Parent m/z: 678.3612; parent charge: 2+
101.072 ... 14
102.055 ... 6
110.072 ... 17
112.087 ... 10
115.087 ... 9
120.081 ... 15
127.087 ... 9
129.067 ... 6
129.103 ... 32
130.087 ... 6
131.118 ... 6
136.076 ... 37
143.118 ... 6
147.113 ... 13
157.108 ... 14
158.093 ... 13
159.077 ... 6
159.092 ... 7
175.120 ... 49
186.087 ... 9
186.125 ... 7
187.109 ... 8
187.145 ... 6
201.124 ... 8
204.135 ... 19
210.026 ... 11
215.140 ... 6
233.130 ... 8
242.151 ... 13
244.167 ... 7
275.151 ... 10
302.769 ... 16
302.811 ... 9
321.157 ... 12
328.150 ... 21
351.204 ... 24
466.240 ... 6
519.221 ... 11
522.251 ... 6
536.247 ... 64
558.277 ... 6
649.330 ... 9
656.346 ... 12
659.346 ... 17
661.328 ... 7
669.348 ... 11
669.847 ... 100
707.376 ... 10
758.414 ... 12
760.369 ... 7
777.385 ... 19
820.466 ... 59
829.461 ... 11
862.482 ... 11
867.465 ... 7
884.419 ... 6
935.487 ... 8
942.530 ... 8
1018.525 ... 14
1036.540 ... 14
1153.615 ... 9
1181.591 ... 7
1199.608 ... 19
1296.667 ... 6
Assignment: RYTDIQLQYR
Confidence: secure, 99%
Not ruled out: none
Mods: none
Calculated mass: 1354.6993 Da
Bonds covered: 9 of 9
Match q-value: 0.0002
Neutral mass: 1354.708 Da
Ion assignments:
mz,ion
175.120,y1
466.240,y3
707.376,y5
820.466,y6
935.487,y7
1036.540,y8
1199.608,y9
536.247,b4
649.330,b5
777.385,b6
1018.525,b8
1181.591,b9
157.108,y1-H2O
158.093,y1-NH3
321.157,y2-NH3
519.221,b4-NH3
760.369,b6-NH3
669.348,precursor-H2O(2+)
669.847,precursor-NH3(2+)
242.151,internal-IQ
101.072,imm(Q)
112.087,imm(R-NH3)
136.076,imm(Y)

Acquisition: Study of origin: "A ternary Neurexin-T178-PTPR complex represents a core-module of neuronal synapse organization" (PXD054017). Organisms in this study: Mus musculus and Rattus norvegicus. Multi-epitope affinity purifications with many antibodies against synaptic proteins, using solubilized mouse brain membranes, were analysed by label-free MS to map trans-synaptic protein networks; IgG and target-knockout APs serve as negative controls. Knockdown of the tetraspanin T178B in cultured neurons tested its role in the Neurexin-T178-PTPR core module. Digestion protease: trypsin. Fragmented using HCD.